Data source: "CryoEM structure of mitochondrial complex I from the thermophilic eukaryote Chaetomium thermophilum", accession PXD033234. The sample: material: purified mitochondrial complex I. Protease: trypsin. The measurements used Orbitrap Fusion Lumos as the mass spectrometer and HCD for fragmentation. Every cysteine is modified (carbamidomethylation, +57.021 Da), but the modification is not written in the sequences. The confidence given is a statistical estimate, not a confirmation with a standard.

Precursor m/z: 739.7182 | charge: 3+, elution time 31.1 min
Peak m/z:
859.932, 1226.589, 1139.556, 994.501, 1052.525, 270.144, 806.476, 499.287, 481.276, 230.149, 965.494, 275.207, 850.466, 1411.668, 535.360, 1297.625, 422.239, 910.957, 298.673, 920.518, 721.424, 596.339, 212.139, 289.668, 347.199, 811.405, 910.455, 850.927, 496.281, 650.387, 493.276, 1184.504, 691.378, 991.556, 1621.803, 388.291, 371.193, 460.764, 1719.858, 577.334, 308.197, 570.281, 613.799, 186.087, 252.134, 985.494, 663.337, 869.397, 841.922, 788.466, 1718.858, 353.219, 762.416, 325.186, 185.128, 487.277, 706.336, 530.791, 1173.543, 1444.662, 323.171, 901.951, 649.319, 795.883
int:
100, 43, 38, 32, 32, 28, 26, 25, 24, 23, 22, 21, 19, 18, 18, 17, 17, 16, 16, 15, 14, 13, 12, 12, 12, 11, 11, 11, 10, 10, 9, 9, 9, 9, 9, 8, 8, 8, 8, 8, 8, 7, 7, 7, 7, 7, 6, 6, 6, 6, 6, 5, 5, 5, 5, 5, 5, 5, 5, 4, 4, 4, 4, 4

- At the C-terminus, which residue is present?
  K = lysine.

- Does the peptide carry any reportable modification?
  Modifications to report: none.

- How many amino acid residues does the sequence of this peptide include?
  Its length is 21 residues.

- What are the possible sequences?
    KTPATPPINASSSDEADFIKK	almost certain, 99%

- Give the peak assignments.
  y2 = 275.207, y3 = 388.291, y4 = 535.360, y5 = 650.387, y6 = 721.424, y7 = 850.466, y8 = 965.494, y9 = 1052.525, y10 = 1139.556, y10²⁺ = 570.281, y11 = 1226.589, y11²⁺ = 613.799, y12 = 1297.625, y12²⁺ = 649.319, y13 = 1411.668, y13²⁺ = 706.336, y15 = 1621.803, y15²⁺ = 811.405, y16 = 1718.858, y16²⁺ = 859.932, y17²⁺ = 910.455, y19²⁺ = 994.501, y19³⁺ = 663.337, b2 = 230.149, b5 = 499.287, b6 = 596.339, b6²⁺ = 298.673, b7²⁺ = 347.199, b8 = 806.476, b9 = 920.518, b9²⁺ = 460.764, b10 = 991.556, b10²⁺ = 496.281, y16-H2O²⁺ = 850.927, y17-NH3²⁺ = 901.951, y19-H2O²⁺ = 985.494, b2-H2O = 212.139, b5-H2O = 481.276, b6-H2O²⁺ = 289.668, b8-H2O = 788.466, b10-H2O²⁺ = 487.277, b11-H2O²⁺ = 530.791, int NA = 186.087, int TPA-H2O = 252.134, int TPA = 270.144, int PPI = 308.197, int PIN = 325.186, int TPAT = 371.193, int PPIN = 422.239, int PPINA = 493.276, int PATPPI = 577.334, y17²⁺ 13C = 910.957, y16 13C = 1719.858